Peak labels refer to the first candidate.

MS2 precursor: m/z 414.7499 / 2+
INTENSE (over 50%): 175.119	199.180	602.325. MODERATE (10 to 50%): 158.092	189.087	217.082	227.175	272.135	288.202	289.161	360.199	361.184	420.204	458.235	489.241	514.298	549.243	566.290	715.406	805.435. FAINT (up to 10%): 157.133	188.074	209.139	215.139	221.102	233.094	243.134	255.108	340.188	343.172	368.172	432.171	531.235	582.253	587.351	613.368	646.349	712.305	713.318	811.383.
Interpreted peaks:
y1-NH3 158.092
y1 175.119
a2 199.180
int(LE-CO) 215.139
b2 227.175
int(LE) 243.134
y2-NH3 272.135
y2 289.161
y3-NH3 343.172
y3 360.199
y4 489.241
y5 602.325
y6 715.406
ID: ILLEANR (98%)
PTMs: none | Chemical formula: C36H65N11O11 | Theoretical neutral mass: 827.4865 Da | Error: -1.5 ppm | Matched intensity: 60% | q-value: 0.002 | Protein: Probable acyl-CoA thiolase (PA4785, Q9HV23) | Taxon: Pseudomonas aeruginosa

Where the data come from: The sample analysed here came from Pseudomonas aeruginosa PAO1. Recorded for this sample: material: cells; medium: M9 minimal medium; time: 16 h (mid-log phase). The protein sample was treated with trypsin for digestion. Instrument | Q Exactive.